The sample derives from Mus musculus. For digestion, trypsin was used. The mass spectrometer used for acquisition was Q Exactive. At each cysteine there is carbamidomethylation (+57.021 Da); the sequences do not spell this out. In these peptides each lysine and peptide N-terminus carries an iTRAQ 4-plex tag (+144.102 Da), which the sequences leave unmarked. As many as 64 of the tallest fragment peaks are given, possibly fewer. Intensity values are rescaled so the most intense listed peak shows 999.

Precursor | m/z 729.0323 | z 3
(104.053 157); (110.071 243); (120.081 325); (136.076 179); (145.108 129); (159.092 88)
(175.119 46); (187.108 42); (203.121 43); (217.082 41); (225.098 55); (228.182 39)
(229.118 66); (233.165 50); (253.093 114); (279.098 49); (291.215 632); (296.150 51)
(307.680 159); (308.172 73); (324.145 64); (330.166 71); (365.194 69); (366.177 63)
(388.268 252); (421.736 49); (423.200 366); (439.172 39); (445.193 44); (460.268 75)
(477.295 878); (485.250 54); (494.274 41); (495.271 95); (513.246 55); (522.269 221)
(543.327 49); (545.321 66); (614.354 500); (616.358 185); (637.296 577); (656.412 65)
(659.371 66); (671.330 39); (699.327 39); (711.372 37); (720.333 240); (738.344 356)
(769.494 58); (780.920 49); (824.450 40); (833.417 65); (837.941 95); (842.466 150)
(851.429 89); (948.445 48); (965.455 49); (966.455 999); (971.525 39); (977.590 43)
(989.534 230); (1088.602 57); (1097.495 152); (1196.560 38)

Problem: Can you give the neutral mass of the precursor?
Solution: 2184.075 Da, obtained as 3 × (m/z − 1.00728).

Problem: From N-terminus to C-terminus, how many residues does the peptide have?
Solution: 15 residues in total.

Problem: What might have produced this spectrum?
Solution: YDVDTLDMVFLDHWK
Conf.: near certain

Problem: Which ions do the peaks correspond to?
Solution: y1 = 291.215, y2 = 477.295, y3 = 614.354, y3^2 = 307.680, y4^2 = 365.194, y5 = 842.466, y5^2 = 421.736, y6 = 989.534, y6^2 = 495.271, y7 = 1088.602, b1 = 308.172, b2 = 423.200, b3 = 522.269, b4 = 637.296, b5 = 738.344, b6 = 851.429, b7 = 966.455, b8 = 1097.495, b9 = 1196.560, y2-NH3 = 460.268, y4-H2O = 711.372, y5-H2O = 824.450, y6-H2O = 971.525, b5-H2O = 720.333, b6-H2O = 833.417, b7-H2O = 948.445, a3 = 494.274, int(DT) = 217.082, int(DH-CO) = 225.098, int(LD) = 229.118, int(DH) = 253.093, int(HW-CO) = 296.150, int(HW) = 324.145, int(DTL) = 330.166, int(LDH) = 366.177, int(DHW) = 439.172, int(DTLD) = 445.193, int(FLDH) = 513.246, immonium M = 104.053, immonium H = 110.071, immonium F = 120.081, immonium Y = 136.076, immonium W = 159.092, tag ion = 145.108